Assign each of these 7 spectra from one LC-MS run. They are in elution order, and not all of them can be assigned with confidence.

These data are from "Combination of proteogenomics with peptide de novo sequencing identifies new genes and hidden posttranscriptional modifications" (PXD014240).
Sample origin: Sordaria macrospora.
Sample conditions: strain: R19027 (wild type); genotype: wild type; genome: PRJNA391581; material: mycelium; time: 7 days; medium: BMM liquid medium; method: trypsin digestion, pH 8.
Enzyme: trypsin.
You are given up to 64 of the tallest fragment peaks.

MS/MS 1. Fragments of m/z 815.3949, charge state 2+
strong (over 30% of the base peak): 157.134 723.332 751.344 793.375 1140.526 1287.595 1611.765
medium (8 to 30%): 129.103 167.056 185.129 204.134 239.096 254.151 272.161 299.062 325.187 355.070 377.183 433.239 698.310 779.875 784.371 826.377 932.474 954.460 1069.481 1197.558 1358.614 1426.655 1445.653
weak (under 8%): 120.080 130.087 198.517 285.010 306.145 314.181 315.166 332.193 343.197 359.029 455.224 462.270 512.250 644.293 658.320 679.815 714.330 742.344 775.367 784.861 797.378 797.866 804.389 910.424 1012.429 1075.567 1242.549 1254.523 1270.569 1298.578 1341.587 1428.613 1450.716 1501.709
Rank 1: ALSAFADKNQETQGK and a sodium ion in place of a proton (+21.982 Da), position not fixed by the fragments (0.90)
Annotation:
mz,ion
120.080,Imm-F
129.103,y1-18
130.087,y1-17
157.134,a2
185.129,b2
204.134,y2
254.151,b3-18
272.161,b3
306.145,int SAF
314.181,y3-18
315.166,y3-17
325.187,b4-18
332.193,y3
343.197,b4
377.183,int SAFA
433.239,y4
644.293,y11^2
679.815,y12^2
698.310,b7
714.330,y13-18^2
723.332,y13^2
742.344,b14^2
779.875,y14^2
804.389,y7
932.474,y8
1069.481,y9
1140.526,y10
1197.558,b11
1270.569,y11-17
1287.595,y11
1298.578,b12
1341.587,y12-17
1358.614,y12
1426.655,b13
1428.613,y13-17
1445.653,y13

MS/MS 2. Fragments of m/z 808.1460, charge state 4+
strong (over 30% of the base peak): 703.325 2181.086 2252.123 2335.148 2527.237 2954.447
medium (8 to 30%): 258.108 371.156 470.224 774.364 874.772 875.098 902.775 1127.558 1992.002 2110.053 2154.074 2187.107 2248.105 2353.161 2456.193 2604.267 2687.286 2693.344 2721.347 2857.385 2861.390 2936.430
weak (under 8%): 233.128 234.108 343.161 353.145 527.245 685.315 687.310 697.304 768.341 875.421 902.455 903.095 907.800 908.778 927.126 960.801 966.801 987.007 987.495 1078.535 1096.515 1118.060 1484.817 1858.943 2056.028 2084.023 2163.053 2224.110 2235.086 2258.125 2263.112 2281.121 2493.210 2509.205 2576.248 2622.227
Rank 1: SSTPYGQNHAGSAIPRPVLEANHAAPGSEVGSA (0.90)
Annotation:
mz,ion
234.108,y3
258.108,b3-18
371.156,int PGSE
470.224,int PGSEV
527.245,int PGSEVG
685.315,y8-18
697.304,int PYGQNH
703.325,y8
774.364,y9
875.421,b26^3
1096.515,y12
1858.943,y19
2187.107,y23
2248.105,b22
2258.125,y24
2456.193,b24
2527.237,b25
2857.385,y29
2936.430,y30-18
2954.447,y30

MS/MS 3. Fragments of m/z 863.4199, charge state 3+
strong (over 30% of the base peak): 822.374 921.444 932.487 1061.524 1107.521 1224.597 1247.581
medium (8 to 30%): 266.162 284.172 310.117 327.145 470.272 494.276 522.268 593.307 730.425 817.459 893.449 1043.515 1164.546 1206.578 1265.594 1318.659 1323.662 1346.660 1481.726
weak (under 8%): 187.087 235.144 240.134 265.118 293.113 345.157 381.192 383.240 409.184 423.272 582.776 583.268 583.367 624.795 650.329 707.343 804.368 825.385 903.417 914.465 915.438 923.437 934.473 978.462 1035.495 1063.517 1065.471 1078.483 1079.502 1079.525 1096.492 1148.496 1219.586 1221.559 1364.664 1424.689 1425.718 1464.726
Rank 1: VGDHIAGGDVWGTVYEN[+0.9840]SFISVHK (0.99)
Annotation:
mz,ion
265.118,int YE-28
266.162,y2-18
284.172,y2
293.113,int YE
310.117,int GDH
327.145,int WGT-18
345.157,int WGT
381.192,a4
383.240,y3
409.184,b4
470.272,y4
494.276,a5
522.268,b5
582.776,b12^2
593.307,b6
650.329,b7
707.343,b8
730.425,y6
804.368,b9-18
817.459,y7
822.374,b9
893.449,a10
914.465,y8-18
921.444,b10
932.487,y8
1043.515,y9-18
1061.524,y9
1079.525,a11
1107.521,b11
1164.546,b12
1206.578,y10-18
1221.559,b23^2
1224.597,y10
1247.581,b13-18
1265.594,b13
1323.662,y11
1346.660,b14-18
1364.664,b14
1481.726,y13

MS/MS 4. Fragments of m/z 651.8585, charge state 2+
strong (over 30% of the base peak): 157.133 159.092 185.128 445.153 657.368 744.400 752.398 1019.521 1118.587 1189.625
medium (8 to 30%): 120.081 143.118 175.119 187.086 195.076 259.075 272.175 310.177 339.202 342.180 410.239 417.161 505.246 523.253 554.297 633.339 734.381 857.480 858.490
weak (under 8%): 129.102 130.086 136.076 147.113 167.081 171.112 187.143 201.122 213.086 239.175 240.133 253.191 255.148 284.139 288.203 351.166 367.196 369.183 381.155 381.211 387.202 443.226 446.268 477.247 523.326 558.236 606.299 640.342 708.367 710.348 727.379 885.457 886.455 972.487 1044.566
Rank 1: IAVN[-17.0265]GITPPFYK (0.75)
Annotation:
mz,ion
120.081,Imm-F
129.102,y1-18
130.086,y1-17
136.076,Imm-Y
147.113,y1
157.133,a2
185.128,b2
310.177,y2
342.180,int PPF
367.196,int VN[-17.0265]GI
381.211,b4
443.226,int TPPF
505.246,int PPFY
554.297,y4
734.381,y6-18
752.398,y6
1019.521,y9
1118.587,y10
1189.625,y11

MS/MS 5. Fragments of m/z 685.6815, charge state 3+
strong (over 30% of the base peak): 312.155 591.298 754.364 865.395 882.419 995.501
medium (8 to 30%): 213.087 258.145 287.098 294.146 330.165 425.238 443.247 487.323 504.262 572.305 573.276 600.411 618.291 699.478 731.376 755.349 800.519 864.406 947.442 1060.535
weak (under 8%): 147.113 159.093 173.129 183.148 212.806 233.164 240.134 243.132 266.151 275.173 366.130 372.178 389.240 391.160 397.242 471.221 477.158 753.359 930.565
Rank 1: ETVIFAN[+0.9840]GNILQYSDLEK (0.75); or ETVIFANGN[+0.9840]ILQYSDLEK (0.15)
Annotation (first sequence):
mz,ion
147.113,y1
213.087,b2-18
243.132,int LE
258.145,y2-18
287.098,int N[+0.9840]GN
312.155,b3-18
330.165,b3
366.130,int YSD
389.240,y3
391.160,int FAN[+0.9840]G
425.238,b4-18
443.247,b4
504.262,y4
572.305,b5-18
573.276,y5-18
591.298,y5
754.364,y6
864.406,y7-18
865.395,y7-17
882.419,y7
947.442,b9
995.501,y8
1060.535,b10

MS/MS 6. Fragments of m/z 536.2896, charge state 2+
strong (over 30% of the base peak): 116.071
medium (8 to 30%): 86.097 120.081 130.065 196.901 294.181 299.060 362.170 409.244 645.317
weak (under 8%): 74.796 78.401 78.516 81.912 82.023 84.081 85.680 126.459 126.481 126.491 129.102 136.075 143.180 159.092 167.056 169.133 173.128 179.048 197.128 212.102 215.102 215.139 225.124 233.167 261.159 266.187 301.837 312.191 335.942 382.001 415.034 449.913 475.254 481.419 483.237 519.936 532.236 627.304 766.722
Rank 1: VDFLSTPPVP (0.99)
Annotation:
mz,ion
86.097,Imm-L/I
116.071,y1
120.081,Imm-F
197.128,y2-18
215.102,b2
215.139,y2
233.167,int FL-28
261.159,int FL
294.181,y3-18
312.191,y3
362.170,b3
409.244,y4
475.254,b4
645.317,b6-18

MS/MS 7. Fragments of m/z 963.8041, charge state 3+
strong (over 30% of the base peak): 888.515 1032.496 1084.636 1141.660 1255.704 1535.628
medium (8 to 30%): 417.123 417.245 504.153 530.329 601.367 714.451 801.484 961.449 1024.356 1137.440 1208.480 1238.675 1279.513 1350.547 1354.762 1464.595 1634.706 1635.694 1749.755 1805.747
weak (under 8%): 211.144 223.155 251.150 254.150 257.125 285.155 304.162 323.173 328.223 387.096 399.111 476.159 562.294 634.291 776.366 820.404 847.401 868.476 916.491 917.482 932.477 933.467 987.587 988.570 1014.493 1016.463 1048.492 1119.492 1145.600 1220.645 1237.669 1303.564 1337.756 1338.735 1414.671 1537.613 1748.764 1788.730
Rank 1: C[+39.9949]SWSPDGNHIAAANAVNGPVSSIAIIER (0.70)
Annotation:
mz,ion
223.155,int HI-28
251.150,int HI
254.150,int GPV
257.125,int AAN
285.155,int NAV
304.162,y2
399.111,b3-18
417.123,b3
417.245,y3
476.159,a4
504.153,b4
530.329,y4
601.367,y5
634.291,int PDGNHI
714.451,y6
801.484,y7
868.476,y18-17^2
888.515,y8
987.587,y9
1024.356,b9
1084.636,y10
1137.440,b10
1141.660,y11
1208.480,b11
1238.675,y12-17
1255.704,y12
1279.513,b12
1350.547,b13
1354.762,y13
1464.595,b14
1535.628,b15
1634.706,b16
1788.730,b18-17